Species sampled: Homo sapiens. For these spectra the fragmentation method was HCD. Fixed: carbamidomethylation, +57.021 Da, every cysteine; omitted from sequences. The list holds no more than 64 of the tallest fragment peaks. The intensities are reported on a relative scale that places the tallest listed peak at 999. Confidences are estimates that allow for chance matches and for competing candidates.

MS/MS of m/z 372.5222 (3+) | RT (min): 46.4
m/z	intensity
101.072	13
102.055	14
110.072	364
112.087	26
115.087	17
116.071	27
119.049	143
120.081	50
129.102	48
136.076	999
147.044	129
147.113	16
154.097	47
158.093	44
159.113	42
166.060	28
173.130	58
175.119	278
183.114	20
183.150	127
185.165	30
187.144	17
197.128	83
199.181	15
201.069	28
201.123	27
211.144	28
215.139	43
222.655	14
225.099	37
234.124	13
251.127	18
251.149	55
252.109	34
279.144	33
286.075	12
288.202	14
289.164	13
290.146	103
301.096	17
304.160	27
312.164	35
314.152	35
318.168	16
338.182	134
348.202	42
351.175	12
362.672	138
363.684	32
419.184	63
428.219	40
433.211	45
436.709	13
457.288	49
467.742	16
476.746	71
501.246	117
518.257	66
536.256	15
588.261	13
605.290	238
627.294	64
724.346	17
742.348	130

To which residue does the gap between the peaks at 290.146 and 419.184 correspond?
A residue mass of 129.043, that of glutamate (E), matches the observed gap of 129.038.

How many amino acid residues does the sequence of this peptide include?
Its length is 9 residues.

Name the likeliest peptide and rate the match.
1) YPIHSVEDR [99%]

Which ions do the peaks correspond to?
136.076 immonium Y | 110.072 immonium H | 175.119 y1 | 605.290 y5 | 362.672 y6-H2O^2 | 338.182 internal IHS | 742.348 y6 | 183.150 internal PI-CO | 290.146 y2 | 476.746 y8^2 | 518.257 y4 | 419.184 y3 | 251.149 internal IH | 158.093 y1-NH3 | 348.202 internal PIH | 428.219 y7^2 | 225.099 internal HS | 211.144 internal PI | 112.087 immonium R-NH3 | 467.742 y8-H2O^2 | 318.168 y8^3 | 102.055 immonium E | 588.261 y5-NH3